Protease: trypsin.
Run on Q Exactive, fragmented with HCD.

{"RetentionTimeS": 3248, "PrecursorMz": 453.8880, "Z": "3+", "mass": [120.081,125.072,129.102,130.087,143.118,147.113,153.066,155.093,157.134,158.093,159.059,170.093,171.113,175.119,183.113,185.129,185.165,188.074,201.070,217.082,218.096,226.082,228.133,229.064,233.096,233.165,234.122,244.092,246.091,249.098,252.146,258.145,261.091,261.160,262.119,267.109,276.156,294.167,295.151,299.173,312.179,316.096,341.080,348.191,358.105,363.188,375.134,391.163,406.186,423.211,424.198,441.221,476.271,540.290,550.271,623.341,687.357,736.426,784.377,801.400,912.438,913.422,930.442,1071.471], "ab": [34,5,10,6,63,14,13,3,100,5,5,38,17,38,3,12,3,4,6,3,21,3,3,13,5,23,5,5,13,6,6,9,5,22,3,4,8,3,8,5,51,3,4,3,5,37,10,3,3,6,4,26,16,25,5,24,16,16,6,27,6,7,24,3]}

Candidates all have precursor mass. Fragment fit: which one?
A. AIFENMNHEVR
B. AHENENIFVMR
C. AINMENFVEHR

C; AINMENFVEHR.

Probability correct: 99%
Ions assigned: 120.081 is immonium F, 157.134 is a2+, 158.093 is y1-NH3+, 175.119 is y1+, 185.129 is b2+, 218.096 is internal NM-CO, 226.082 is internal EN-H2O, 228.133 is internal IN, 233.096 is internal ME-CO, 234.122 is internal NF-CO, 244.092 is internal EN, 246.091 is internal NM, 249.098 is internal EH-H2O, 261.091 is internal ME, 262.119 is internal NF, 267.109 is internal EH, 294.167 is y2-H2O+, 295.151 is y2-NH3+, 299.173 is b3+, 312.179 is y2+, 375.134 is internal NME, 391.163 is internal ENF, 423.211 is y3-H2O+, 424.198 is y3-NH3+, 441.221 is y3+, 540.290 is y4+, 687.357 is y5+, 784.377 is y6-NH3+, 801.400 is y6+, 912.438 is y7-H2O+, 913.422 is y7-NH3+, 930.442 is y7+
Likely also present: AVIFISEK (2+, m/z 453.77): 147.113 is y1+, 171.113 is b2+, 276.156 is y2+, 363.188 is y3+, 476.271 is y4+, 623.341 is y5+, 736.426 is y6+